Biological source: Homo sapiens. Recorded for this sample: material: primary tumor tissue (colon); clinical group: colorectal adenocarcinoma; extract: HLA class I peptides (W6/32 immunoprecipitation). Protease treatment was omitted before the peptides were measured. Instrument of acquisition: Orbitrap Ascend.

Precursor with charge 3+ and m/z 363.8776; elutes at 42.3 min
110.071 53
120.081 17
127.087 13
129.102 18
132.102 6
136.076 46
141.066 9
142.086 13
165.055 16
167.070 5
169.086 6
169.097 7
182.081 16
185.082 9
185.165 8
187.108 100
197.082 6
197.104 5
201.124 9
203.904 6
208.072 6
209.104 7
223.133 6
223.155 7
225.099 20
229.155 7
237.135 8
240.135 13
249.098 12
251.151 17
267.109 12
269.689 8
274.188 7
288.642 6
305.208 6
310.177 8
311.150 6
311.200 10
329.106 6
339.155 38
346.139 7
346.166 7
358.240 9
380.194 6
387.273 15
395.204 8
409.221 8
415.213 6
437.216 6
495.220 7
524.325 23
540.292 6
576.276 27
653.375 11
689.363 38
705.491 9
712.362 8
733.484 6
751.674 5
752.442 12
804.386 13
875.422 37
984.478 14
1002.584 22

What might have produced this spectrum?
SHLVEHVRI
Chance of being right: 99%

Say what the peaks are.
m/z 132.102: y1 +I
m/z 387.273: y3 +VR
m/z 524.325: y4 +H
m/z 653.375: y5 +E
m/z 752.442: y6 +V
m/z 1002.584: y8 +HL
m/z 225.099: b2 +SH
m/z 197.104: a2
m/z 110.071: Imm-H

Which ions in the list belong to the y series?
y1, y3, y4, y5, y6 and y8.

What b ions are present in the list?
b2.

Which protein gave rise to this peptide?
Zinc finger protein 121 (ZNF121, P58317), residues 185 to 193.

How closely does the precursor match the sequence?
Since the calculated m/z is 363.8770, the error works out to +1.7 ppm.